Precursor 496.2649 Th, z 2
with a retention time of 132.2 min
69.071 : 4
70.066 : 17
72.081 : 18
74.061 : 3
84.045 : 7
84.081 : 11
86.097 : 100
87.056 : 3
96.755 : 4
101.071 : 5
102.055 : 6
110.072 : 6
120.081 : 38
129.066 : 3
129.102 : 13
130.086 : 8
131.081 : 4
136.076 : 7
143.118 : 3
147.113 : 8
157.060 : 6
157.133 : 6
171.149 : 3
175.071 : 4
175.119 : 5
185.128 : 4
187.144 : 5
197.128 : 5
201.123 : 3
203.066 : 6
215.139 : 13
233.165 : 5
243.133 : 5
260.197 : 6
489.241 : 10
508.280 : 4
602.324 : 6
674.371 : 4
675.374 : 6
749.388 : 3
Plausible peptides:
#1 ELFLANER (confidence 95%)
Mods: none
Calculated mass: 990.5134 Da
Explained intensity: 54%
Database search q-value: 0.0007
Protein match: Coiled-coil domain-containing protein 62 (TRIADDRAFT_52689, B3RJV3)
Neutral mass: 990.515 Da
Residues whose order the peaks leave open: E1-L2, A5-E7
What each peak is:
- 84.045: imm. E-H2O
- 86.097: imm. L/I
- 87.056: imm. N
- 102.055: a1
- 120.081: imm. F
- 157.133: internal LA-CO
- 175.119: y1
- 185.128: internal LA
- 215.139: a2
- 243.133: b2
- 489.241: y4
- 602.324: y5
- 749.388: y6

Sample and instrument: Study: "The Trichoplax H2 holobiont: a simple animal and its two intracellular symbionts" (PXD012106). The sample was obtained from Trichoplax sp. H2. Recorded for this sample: material: whole animals. The protease here was trypsin. Instrument: Q Exactive, HCD.